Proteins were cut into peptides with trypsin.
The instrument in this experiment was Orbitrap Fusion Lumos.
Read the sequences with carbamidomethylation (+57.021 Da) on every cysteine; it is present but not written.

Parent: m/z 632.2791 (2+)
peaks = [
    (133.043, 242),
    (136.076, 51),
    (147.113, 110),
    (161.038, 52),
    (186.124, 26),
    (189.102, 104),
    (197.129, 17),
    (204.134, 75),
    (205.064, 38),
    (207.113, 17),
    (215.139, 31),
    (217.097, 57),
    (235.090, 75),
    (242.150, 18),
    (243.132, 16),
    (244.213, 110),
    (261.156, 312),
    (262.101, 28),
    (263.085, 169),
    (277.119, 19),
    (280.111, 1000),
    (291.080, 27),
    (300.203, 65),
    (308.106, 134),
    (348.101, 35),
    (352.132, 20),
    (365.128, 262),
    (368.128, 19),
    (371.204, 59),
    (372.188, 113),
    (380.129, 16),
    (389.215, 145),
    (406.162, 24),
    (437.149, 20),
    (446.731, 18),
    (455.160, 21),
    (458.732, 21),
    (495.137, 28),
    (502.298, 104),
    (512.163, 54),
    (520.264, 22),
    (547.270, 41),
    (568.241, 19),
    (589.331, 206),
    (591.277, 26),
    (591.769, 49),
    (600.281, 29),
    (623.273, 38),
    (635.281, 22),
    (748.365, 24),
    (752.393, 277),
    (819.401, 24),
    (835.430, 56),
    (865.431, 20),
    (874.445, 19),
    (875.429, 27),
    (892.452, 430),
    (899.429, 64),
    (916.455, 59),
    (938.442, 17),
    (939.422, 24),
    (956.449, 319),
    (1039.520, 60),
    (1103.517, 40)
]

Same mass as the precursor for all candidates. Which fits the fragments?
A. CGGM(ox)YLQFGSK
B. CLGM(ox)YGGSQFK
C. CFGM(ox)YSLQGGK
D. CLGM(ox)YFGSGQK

C

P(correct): 99%
Peak annotations: a2 = 280.111 | y9-CH4SO = 892.452 | y9 = 956.449 | y3 = 261.156 | y7 = 752.393 | b3 = 365.128 | a1 = 133.043 | y6 = 589.331 | y4 = 389.215 | b2 = 308.106 | y4-NH3 = 372.188 | y1 = 147.113 | y5 = 502.298 | y2 = 204.134 | y8 = 899.429 | y10-CH4SO = 1039.520 | y4-H2O = 371.204 | y8-CH4SO = 835.430 | b4 = 512.163 | imm. Y = 136.076 | y10 = 1103.517 | precursor-H2O++ = 623.273 | internal-GM(ox) = 205.064 | precursor-CH4SO++ = 600.281 | y2-H2O = 186.124 | y9-NH3 = 939.422 | internal-GM(ox)YS = 455.160 | internal-FGM(ox) = 352.132 | internal-GM(ox)Y = 368.128 | internal-LQ = 242.150 | y9-H2O = 938.442